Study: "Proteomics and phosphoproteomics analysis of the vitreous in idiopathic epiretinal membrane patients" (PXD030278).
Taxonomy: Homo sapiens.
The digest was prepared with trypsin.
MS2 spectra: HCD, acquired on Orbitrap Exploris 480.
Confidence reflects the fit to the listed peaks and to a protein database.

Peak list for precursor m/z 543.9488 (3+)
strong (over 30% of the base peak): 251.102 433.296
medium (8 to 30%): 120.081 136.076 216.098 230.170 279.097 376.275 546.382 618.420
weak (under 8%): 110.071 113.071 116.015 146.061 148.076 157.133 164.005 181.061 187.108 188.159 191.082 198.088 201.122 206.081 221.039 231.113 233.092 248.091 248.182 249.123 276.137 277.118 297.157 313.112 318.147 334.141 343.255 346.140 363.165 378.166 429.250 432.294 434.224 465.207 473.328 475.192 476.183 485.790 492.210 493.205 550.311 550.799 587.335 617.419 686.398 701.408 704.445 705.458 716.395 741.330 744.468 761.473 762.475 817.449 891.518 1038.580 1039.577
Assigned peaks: 433.296 y2 | 251.102 a2 | 279.097 b2 | 546.382 y3 | 230.170 whole tag | 120.081 immonium F | 376.275 y1 | 136.076 immonium Y | 216.098 internal SQ | 198.088 internal SQ-H2O | 761.473 y6 | 617.419 y4 | 378.166 b3 | 277.118 internal FE | 249.123 internal FE-CO | 363.165 internal SQF | 334.141 internal FEG | 704.445 y5 | 492.210 internal SQFE | 187.108 internal VS | 465.207 b4
Proposed peptide: DYVSQFEGSALGK[+229.1629] (prob. 99%)
Elemental formula: C70[13C]4H113N16[15N]O24
Protein match: Apolipoprotein A-I (APOA1, P02647)
Location: 52-64
Species: Homo sapiens
Observed mass: 1628.825 Da
Order not fixed by the main ion series: D1-Y2, Q5-E7